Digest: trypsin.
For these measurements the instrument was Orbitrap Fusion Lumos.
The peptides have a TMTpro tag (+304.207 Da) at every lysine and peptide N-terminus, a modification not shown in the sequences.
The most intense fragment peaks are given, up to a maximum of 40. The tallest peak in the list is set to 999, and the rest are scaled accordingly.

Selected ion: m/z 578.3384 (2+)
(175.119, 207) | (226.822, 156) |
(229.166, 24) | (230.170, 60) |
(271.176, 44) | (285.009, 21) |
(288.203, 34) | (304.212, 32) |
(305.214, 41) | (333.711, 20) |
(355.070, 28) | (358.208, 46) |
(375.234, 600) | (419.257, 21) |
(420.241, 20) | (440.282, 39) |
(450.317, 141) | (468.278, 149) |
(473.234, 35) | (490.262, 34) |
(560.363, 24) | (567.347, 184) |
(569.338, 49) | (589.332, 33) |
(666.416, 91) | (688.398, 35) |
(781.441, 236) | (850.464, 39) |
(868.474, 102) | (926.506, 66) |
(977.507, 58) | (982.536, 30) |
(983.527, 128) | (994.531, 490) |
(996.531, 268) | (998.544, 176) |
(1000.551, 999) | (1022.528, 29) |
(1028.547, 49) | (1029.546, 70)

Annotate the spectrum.
- 175.12: y1
- 271.18: y2-NH3
- 288.20: y2
- 305.21: intact tag
- 358.21: y3-NH3
- 375.23: y3
- 440.28: a1
- 468.28: b1
- 473.23: y4-NH3
- 490.26: y4
- 567.35: b2
- 569.34: precursor-H2O²⁺
- 589.33: y5
- 666.42: b3
- 688.40: y6
- 781.44: b4
- 850.46: b5-H2O
- 868.47: b5

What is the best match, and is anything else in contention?
YVVDSLR (prob. 99%)

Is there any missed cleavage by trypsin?
None were missed.

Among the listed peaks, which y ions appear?
y1, y2, y3, y4, y5 and y6.

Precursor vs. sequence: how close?
The calculated m/z equals 578.3383; accordingly, the error equals +0.2 ppm.

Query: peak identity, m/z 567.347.
m/z 567.347: b2, the first 2 residues (YV), charge 1+.